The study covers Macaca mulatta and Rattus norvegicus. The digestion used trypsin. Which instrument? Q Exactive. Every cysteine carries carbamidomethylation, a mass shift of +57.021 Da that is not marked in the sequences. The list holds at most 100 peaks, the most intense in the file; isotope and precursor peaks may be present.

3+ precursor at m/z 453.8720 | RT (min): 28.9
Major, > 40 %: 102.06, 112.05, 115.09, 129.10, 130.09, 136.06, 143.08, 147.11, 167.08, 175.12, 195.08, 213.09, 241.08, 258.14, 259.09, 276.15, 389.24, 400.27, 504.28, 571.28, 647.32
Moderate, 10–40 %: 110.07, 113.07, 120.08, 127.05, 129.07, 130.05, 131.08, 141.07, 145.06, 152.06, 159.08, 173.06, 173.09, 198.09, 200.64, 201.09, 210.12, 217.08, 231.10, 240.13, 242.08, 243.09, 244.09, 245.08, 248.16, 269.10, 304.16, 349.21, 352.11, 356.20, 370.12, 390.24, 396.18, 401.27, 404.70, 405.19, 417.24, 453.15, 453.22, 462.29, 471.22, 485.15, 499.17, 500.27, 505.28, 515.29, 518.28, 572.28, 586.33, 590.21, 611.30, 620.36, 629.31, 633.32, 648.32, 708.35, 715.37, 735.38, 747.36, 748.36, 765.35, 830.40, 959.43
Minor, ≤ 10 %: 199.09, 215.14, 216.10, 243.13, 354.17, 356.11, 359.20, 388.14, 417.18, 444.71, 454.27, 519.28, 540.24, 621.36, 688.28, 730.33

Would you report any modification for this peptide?
No modifications to list.

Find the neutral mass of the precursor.
1358.594 Da, from (m/z − 1.00728) × 3.

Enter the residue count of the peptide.
12 amino acid residues.

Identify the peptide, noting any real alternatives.
* AAEEEDEADPKR 99%

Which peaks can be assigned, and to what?
- imm(E), 102.06
- a2, 115.09
- b2, 143.08
- y1, 175.12
- y3^2, 200.64
- y3, 400.27
- y3+i, 401.27
- y8-18^2, 471.22
- y4, 515.29
- y5, 586.33
- y6, 715.37
- y7, 830.40
- y8, 959.43

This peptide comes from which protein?
Parathymosin (EGK_03287, G7N5T6, Macaca mulatta), residues 68 to 79.

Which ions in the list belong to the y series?
y1, y3, y4, y5, y6, y7 and y8.

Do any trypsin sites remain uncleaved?
1 in total, after K11.

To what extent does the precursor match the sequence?
By calculation the m/z is 453.8723, which means an error of -0.6 ppm.